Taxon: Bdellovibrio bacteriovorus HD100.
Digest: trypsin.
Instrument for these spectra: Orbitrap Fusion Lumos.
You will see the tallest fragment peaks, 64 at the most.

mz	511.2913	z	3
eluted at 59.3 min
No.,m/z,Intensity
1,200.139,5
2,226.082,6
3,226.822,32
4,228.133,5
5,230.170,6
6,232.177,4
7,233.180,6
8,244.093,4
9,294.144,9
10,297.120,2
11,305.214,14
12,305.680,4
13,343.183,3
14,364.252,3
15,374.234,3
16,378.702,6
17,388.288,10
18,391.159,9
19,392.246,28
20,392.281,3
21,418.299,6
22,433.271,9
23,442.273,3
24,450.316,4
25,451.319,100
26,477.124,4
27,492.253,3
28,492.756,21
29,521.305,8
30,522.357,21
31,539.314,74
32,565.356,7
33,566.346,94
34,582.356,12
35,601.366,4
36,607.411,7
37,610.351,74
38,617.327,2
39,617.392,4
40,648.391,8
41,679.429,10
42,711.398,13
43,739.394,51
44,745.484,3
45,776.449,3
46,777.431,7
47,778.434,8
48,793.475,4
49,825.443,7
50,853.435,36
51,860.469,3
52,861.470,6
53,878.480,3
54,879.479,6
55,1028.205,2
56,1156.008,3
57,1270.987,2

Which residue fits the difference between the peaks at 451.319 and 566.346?
The residue mass of aspartate (D) is 115.027, which matches the gap of 115.027.

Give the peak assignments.
y1 = 451.319 | y2 = 566.346 | y3 = 679.429 | y4 = 793.475 | b1 = 392.246 | b2 = 539.314 | b3 = 610.351 | b4 = 739.394 | b5 = 853.435 | y4-NH3 = 776.449 | b2-H2O = 521.305 | a1 = 364.252 | a3 = 582.356 | a4 = 711.398 | a5 = 825.443 | int NL-CO = 200.139 | int EN-H2O = 226.082 | int NL = 228.133 | int EN = 244.093 | intact tag = 305.214

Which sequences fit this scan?
1. [TMTpro]-SFAENLDK[TMTpro], very high

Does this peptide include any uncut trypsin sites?
No.

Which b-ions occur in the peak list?
b1, b2, b3, b4 and b5.

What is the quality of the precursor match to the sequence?
The m/z should be 511.2919 in theory, so the error is -1.2 ppm.